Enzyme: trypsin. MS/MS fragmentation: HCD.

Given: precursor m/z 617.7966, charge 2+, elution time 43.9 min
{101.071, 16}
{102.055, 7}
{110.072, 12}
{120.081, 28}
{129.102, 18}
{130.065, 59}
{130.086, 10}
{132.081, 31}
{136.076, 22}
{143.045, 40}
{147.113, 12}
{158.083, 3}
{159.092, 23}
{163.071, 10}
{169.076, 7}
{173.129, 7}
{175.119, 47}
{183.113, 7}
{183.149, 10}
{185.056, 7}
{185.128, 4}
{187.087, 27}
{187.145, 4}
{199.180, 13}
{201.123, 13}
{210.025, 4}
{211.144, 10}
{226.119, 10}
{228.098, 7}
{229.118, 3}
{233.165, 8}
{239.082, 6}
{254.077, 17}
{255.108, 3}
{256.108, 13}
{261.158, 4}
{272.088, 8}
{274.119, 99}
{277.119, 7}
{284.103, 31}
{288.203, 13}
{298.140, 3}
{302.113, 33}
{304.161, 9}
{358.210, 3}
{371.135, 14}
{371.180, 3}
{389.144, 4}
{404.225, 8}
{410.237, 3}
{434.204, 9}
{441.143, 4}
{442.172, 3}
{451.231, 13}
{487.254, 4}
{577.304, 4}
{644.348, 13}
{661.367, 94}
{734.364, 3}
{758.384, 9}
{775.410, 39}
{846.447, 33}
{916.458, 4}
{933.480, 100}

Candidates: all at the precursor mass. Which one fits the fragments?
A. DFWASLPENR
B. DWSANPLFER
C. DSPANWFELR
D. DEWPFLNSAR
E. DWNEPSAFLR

Option: B; peptide: DWSANPLFER. Matches among the b and y ions: 1 for A, 9 for B, 2 for C, 1 for D and 4 for E.

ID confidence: 99%
Identified fragments:
933.48 y8
274.12 a2
661.37 y5
175.12 y1
775.41 y6
302.11 b2
846.45 y7
284.10 b2-H2O
120.08 Imm-F
159.09 Imm-W
371.14 b3-H2O
451.23 y3
211.14 PL internal
183.15 PL-CO internal
758.38 y6-NH3
304.16 y2
434.20 y3-NH3
233.17 LF-CO internal
277.12 FE internal
102.06 Imm-E
916.46 y8-NH3
487.25 PLFE internal
261.16 LF internal
389.14 b3
442.17 b4-H2O
358.21 PLF internal